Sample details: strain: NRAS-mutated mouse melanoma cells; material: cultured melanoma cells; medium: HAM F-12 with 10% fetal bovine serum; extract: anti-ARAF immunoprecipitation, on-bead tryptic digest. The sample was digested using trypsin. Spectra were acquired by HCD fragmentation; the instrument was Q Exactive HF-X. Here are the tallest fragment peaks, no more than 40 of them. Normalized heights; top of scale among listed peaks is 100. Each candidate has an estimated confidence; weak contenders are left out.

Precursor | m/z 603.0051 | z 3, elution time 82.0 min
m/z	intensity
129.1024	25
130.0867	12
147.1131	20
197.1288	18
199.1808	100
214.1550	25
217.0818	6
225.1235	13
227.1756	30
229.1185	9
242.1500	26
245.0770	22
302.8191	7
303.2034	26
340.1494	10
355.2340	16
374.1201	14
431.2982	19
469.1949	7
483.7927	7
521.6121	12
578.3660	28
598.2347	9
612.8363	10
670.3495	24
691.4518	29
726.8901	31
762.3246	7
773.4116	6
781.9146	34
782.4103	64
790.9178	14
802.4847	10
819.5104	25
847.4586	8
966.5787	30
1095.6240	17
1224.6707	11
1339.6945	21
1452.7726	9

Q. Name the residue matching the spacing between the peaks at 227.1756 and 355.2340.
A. The gap equals 128.0584 and corresponds to glutamine (Q), which has a residue mass of 128.0586.

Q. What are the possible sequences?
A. LLQLDEEFQLFKGVK (0.99)

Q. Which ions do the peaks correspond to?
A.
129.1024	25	y1-18
130.0867	12	y1-17
147.1131	20	y1
197.1288	18	?
199.1808	100	a2
214.1550	25	internal LQ-28
217.0818	6	internal DE-28
225.1235	13	?
227.1756	30	b2
229.1185	9	internal LD
242.1500	26	internal LQ
245.0770	22	internal DE
302.8191	7	?
303.2034	26	y3
340.1494	10	?
355.2340	16	b3
374.1201	14	internal DEE
431.2982	19	y4
469.1949	7	?
483.7927	7	y8^2+
521.6121	12	?
578.3660	28	y5
598.2347	9	?
612.8363	10	y10^2+
670.3495	24	y11^2+
691.4518	29	y6
726.8901	31	y12^2+
762.3246	7	?
773.4116	6	?
781.9146	34	y13-18^2+
782.4103	64	y13-17^2+
790.9178	14	y13^2+
802.4847	10	y7-17
819.5104	25	y7
847.4586	8	y14^2+
966.5787	30	y8
1095.6240	17	y9
1224.6707	11	y10
1339.6945	21	y11
1452.7726	9	y12

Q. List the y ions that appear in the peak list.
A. y1, y3, y4, y5, y6, y7, y8, y9, y10, y11, y12, y13 and y14.

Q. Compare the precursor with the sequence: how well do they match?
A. Computed m/z 603.0049, giving +0.4 ppm error.

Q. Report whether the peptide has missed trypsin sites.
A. Missed sites: 1, after K12.

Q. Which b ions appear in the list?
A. b2 and b3.